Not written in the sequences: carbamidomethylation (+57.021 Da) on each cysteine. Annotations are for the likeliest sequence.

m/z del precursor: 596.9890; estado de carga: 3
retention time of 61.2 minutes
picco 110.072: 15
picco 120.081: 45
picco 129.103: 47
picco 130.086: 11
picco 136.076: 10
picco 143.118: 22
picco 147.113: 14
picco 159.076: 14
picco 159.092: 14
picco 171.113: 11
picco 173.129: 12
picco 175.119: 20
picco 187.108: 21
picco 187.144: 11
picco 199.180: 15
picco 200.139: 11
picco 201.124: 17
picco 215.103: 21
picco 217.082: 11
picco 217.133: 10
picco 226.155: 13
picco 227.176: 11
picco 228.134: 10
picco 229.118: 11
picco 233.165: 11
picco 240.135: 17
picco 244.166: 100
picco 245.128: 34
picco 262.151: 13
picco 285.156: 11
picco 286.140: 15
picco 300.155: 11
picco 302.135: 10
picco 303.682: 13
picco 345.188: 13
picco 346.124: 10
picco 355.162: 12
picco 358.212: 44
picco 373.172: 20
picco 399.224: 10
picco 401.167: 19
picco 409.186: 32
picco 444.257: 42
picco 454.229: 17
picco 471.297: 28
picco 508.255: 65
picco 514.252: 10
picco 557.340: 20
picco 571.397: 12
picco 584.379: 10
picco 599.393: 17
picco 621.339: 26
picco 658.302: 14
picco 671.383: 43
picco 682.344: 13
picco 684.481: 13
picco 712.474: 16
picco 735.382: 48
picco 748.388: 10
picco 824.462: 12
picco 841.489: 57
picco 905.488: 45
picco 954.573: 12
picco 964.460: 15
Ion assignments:
159.076  b2
175.119  y1
240.135  b3-H2O
262.151  y2
285.156  internal-GLN
286.140  internal-DVA
300.155  internal-ADL
302.135  internal-SVD
345.188  y3-CH4SO
355.162  b4-H2O
373.172  b4
399.224  internal-VADL
401.167  internal-DVAD
409.186  y3
444.257  y4-CH4SO
454.229  b5-H2O
508.255  y4
557.340  y5-CH4SO
621.339  y5
658.302  b7
671.383  y6-CH4SO
735.382  y6
841.489  y8-CH4SO
905.488  y8
954.573  y9-CH4SO
Candidate sequences:
* ASVDVADLIGLNLVM[+15.9949]SR (confidence 99%)
Modifications: oxidation on M15
Elemental formula: C76H133N21O26S
Theoretical neutral mass: 1787.9451 Da
Precursor mass error: +0.0 ppm
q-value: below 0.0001
Protein match: BOS complex subunit TMEM147 (TMEM147, Q9BVK8)
Order not shown by the fragments: A1-S2, V3-D4, V5-D7, G10-L11
Probable co-eluting peptide: KIPFIILSEEFIDPK (3+), giving y1 147.113, y2 244.166, b5 599.393, b6 712.474, y6 748.388, y8 964.460

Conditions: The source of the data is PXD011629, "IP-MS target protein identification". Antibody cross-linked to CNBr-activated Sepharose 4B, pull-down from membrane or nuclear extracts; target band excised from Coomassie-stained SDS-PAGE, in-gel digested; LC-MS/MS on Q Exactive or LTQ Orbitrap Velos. Peptides were produced with trypsin as the protease. Fragmented by HCD.